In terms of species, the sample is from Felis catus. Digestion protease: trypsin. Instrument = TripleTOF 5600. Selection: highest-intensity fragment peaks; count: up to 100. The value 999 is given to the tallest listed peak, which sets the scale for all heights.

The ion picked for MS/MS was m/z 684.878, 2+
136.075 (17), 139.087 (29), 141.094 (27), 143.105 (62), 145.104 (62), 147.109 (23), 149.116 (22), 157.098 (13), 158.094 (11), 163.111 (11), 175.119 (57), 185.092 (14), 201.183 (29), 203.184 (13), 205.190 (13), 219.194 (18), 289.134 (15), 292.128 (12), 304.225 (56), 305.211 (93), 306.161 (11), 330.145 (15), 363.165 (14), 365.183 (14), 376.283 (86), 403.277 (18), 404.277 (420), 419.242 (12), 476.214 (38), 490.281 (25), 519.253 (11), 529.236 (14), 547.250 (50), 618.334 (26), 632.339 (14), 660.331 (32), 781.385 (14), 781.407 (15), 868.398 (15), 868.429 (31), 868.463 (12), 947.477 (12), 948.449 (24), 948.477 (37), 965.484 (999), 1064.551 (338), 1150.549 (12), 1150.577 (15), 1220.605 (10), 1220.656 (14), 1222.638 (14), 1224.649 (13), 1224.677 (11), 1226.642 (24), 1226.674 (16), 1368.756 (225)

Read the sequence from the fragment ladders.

At charge 2+, a precursor m/z of 684.878 gives a neutral mass of 1367.741 Da.

y series, C-terminal end first, starting from the mass of water plus a proton (19.018):
y1 175.119: +156.101 = R
y2 306.161: +131.042 = M
y3 419.242: +113.081 = L/I
y4 490.281: +71.039 = A
y5 618.334: +128.053 = Q
y6 781.407: +163.073 = Y
y7 868.429: +87.022 = S
y8 965.484: +97.055 = P
Taking the last y ion from MH+ leaves 403.26 = V with the terminal +304.21

Answer: the peptide is (itraq8)-VPSYQALMR, with calculated mass 1367.754 Da. The steps do not tell L from I, so the letters chosen there are not shown by the ladders.

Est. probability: 99%
Fragment ions:
136.075	Y immonium
157.098	internal-PS-CO
158.094	y1-NH3
175.119	y1
185.092	internal-PS
289.134	y2-NH3
292.128	internal-YQ
305.211	cleaved tag
306.161	y2
363.165	internal-YQA
376.283	a1
404.277	b1
419.242	y3
476.214	internal-PSYQ
490.281	y4
547.250	internal-PSYQA
618.334	y5
660.331	internal-PSYQAL
781.407	y6
868.429	y7
947.477	y8-H2O
948.449	y8-NH3
965.484	y8
1368.756	p